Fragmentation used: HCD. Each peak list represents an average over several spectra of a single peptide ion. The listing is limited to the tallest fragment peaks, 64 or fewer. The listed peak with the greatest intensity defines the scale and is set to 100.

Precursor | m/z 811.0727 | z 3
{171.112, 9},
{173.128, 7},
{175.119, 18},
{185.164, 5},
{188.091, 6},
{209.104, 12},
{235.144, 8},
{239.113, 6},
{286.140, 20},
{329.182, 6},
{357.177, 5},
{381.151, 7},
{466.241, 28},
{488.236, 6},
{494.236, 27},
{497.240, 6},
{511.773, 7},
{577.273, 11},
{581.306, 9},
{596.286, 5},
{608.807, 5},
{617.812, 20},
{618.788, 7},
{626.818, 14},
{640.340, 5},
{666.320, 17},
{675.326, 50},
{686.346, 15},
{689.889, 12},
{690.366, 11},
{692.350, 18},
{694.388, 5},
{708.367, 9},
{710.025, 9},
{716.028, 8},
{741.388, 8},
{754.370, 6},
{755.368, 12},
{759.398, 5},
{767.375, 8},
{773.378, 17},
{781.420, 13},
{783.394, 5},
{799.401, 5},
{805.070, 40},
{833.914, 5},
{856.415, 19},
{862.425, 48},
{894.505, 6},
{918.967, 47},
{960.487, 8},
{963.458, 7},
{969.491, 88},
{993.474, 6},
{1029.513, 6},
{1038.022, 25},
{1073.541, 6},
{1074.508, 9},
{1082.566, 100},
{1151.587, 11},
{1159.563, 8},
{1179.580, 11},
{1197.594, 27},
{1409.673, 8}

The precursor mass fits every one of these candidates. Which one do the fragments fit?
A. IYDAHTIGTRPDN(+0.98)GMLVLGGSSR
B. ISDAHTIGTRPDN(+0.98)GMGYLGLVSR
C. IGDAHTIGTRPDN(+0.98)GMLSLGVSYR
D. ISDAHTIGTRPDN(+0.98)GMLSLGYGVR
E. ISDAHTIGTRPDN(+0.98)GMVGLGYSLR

Answer: C (IGDAHTIGTRPDN(+0.98)GMLSLGVSYR). Matched b and y ions stand at 2 for A, 2 for B, 24 for C, 3 for D and 5 for E.

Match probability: 99%
Ions assigned: 171.11 -> b2, 175.12 -> y1, 209.10 -> int(AH), 239.11 -> int(HT), 286.14 -> b3, 329.18 -> a4, 357.18 -> b4, 381.15 -> int(GDAH), 466.24 -> a5, 494.24 -> b5, 511.77 -> b10 2+, 577.27 -> b6-H2O, 581.31 -> y5, 608.81 -> b12-H2O 2+, 617.81 -> b12 2+, 666.32 -> b13-H2O 2+, 675.33 -> b13 2+, 694.39 -> y6, 708.37 -> b7, 716.03 -> y20 3+, 754.37 -> y21 3+, 773.38 -> y22 3+, 781.42 -> y7, 783.39 -> y14 2+, 805.07 -> precursor-H2O 3+, 833.91 -> y15 2+, 862.43 -> y16 2+, 894.51 -> y8, 918.97 -> y17 2+, 960.49 -> y18-H2O 2+, 969.49 -> y18 2+, 1029.51 -> y19-NH3 2+, 1038.02 -> y19 2+, 1073.54 -> y20 2+, 1082.57 -> y10, 1159.56 -> y22 2+, 1179.58 -> y11-H2O, 1197.59 -> y11, 1409.67 -> y13